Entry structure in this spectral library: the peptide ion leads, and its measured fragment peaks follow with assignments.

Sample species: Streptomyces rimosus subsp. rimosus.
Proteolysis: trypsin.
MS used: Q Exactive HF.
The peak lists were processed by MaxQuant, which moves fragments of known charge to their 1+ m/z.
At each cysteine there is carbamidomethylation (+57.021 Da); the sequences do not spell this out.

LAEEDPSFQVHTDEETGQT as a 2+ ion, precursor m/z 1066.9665
157.1339:447 (a2+)|169.0605:127|185.0919:100 (int PS)|185.1289:919 (b2+)|
186.0874:337 (int GQ)|191.0829:283|201.0878:439 (int AE)|209.1397:343 (int VH-CO)|
213.0871:125 (int DP)|230.1140:345 (y2-H2O+)|231.0978:440 (y2-NH3+)|237.1355:418 (int VH)|
241.0824:270 (int EE-H2O)|245.0765:97 (int ED)|248.1236:210 (y2+)|259.0922:245 (int EE)|
270.1083:126|287.1362:386 (y3-H2O+)|288.1185:150 (y3-NH3+)|314.1733:479 (b3+)|
330.1300:190 (int AEE)|356.1099:585 (int EED-H2O)|374.1212:468 (int EED)|389.1685:105 (y4-NH3+)|
406.1908:121 (y4+)|415.2229:127|443.2138:141 (b4+)|445.1556:269 (int AEED)|
460.2194:194 (int PSFQ)|522.1860:98|551.2971:195|552.2987:214|
558.2429:454 (b5+)|696.3475:242 (int PSFQVH)|788.3483:116 (y14++)|797.4036:105|
898.3528:173|912.4263:157|997.4404:114|999.4083:148 (y9-H2O+)|
1002.5436:133|1003.5058:212|1017.4241:588 (y9+)|1041.4719:122|
1048.5275:101|1116.5010:175 (b10+)|1170.5046:410|1227.5369:133 (y11-NH3+)|
1244.5511:117 (y11+)|1253.5557:253 (b11+)|1271.5511:192|1328.5632:149|
1345.6218:235|1456.6346:370|1478.6421:114 (y13+)|1557.7045:249 (y14-H2O+)|
1558.6805:257 (y14-NH3+)|1575.7043:1000 (y14+)|1580.7736:134|1581.7556:372|
1582.7820:152|1690.7130:218 (y15+)|1727.7303:305 (b15+)|1895.9258:115
Confidence in the match: 0.99